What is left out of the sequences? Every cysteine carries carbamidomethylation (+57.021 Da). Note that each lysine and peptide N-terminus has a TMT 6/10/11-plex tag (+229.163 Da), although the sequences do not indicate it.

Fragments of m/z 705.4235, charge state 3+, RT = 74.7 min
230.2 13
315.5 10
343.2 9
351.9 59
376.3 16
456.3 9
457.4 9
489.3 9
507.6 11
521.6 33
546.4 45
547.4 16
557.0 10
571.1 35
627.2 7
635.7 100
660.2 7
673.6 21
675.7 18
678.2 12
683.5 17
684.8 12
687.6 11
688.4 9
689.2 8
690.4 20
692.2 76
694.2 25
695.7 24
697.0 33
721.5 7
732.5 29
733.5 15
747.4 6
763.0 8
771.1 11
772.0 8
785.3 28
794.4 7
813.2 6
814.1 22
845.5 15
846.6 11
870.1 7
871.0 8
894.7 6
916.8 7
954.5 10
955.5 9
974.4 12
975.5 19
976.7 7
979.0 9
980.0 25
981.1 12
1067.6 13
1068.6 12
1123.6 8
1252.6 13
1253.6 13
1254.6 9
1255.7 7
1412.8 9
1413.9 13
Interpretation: KDPNQVELWGLK (confidence 99%)
Mass error: -0.8 ppm
Intensity explained: 48%
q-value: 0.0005
Peak labels:
b2 2+: 351.9
y1: 376.3
b4 2+: 457.4
y2: 489.3
b5 2+: 521.6
y3: 546.4
y3 isotope: 547.4
b6 2+: 571.1
b7 2+: 635.7
b8 2+: 692.2
y4: 732.5
y4 isotope: 733.5
b9 2+: 785.3
y5: 845.5
b11 2+: 870.1
y6: 974.4
b6-NH3: 1123.6
y10: 1412.8

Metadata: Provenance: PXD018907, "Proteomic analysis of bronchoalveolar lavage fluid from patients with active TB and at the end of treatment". Organism: Homo sapiens. Recorded for this sample: material: bronchoalveolar lavage fluid supernatant; mixed groups: active TB pretreatment and end of treatment in one TMT set; extract: albumin and IgG depleted, C18 StageTip fractionated peptides; fraction: fraction 8. Digestion of the proteins employed trypsin. Acquisition details: instrument Orbitrap Fusion Lumos, fragmentation CID. Fragments were measured at unit resolution, so match them within 0.5 m/z.